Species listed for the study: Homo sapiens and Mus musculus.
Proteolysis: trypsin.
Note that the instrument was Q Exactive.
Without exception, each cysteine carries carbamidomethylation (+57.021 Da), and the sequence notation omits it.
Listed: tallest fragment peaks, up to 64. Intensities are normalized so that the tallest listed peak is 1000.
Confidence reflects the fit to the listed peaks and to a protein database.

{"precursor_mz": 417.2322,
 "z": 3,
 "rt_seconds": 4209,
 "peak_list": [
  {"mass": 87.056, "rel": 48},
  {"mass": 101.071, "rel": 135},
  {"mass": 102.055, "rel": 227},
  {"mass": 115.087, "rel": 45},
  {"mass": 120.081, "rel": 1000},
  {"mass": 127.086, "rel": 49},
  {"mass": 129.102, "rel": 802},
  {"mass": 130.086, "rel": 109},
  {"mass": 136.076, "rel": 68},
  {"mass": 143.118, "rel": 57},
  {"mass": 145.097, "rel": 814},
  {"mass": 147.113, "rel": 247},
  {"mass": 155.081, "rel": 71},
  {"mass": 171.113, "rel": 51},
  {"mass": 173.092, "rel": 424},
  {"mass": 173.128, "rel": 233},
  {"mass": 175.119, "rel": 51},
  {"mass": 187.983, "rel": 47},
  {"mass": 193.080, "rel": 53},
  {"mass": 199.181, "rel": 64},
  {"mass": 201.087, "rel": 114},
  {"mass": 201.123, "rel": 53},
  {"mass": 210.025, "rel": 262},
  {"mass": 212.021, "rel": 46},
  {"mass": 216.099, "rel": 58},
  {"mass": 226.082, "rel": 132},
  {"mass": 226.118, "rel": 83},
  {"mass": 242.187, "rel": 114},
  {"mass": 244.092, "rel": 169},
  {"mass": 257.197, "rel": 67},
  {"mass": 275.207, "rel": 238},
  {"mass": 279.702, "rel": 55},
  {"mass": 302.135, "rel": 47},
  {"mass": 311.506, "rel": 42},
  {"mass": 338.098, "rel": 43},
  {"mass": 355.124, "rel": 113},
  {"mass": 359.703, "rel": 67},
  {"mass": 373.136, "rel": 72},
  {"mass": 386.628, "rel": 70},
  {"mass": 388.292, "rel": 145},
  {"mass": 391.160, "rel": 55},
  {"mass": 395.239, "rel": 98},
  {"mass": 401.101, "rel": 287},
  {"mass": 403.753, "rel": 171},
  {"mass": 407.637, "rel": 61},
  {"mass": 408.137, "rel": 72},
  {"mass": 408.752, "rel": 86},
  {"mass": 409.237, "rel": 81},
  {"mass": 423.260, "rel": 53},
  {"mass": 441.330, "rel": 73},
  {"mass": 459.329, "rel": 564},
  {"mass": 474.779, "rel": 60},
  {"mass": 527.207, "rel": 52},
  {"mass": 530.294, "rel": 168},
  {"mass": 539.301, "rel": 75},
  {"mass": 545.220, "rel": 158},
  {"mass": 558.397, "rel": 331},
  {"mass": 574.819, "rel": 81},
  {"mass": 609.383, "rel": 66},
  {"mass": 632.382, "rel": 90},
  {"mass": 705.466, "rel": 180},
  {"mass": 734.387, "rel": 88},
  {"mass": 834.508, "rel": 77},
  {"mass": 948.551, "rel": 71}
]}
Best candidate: TAENEFVALKK (secure)
Formula: C56H92N14O18 | Calculated monoisotopic mass: 1248.6714 Da | Share of listed intensity explained: 74% | Bonds covered: 10 of 10 | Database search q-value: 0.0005 | Neutral mass: 1248.675 Da | Specificity: one end was not made by the enzyme | Stretches of unproven order: none
Explained peaks: 87.056 [immonium N]; 102.055 [immonium E]; 120.081 [immonium F]; 129.102 [y1-H2O]; 130.086 [y1-NH3]; 143.118 [int VA-CO]; 145.097 [a2]; 147.113 [y1]; 155.081 [b2-H2O]; 171.113 [int VA]; 173.092 [b2]; 201.087 [int AE]; 216.099 [int EN-CO]; 226.082 [int EN-H2O]; 242.187 [int LK]; 244.092 [int EN]; 257.197 [y2-H2O]; 275.207 [y2]; 279.702 [y5 2+]; 302.135 [b3]; 355.124 [int ENE-H2O]; 373.136 [int ENE]; 388.292 [y3]; 391.160 [int NEF]; 408.752 [y7-H2O 2+]; 459.329 [y4]; 474.779 [y8 2+]; 527.207 [b5-H2O]; 530.294 [y9-H2O 2+]; 539.301 [y9 2+]; 545.220 [b5]; 558.397 [y5]; 574.819 [y10 2+]; 705.466 [y6]; 834.508 [y7]; 948.551 [y8]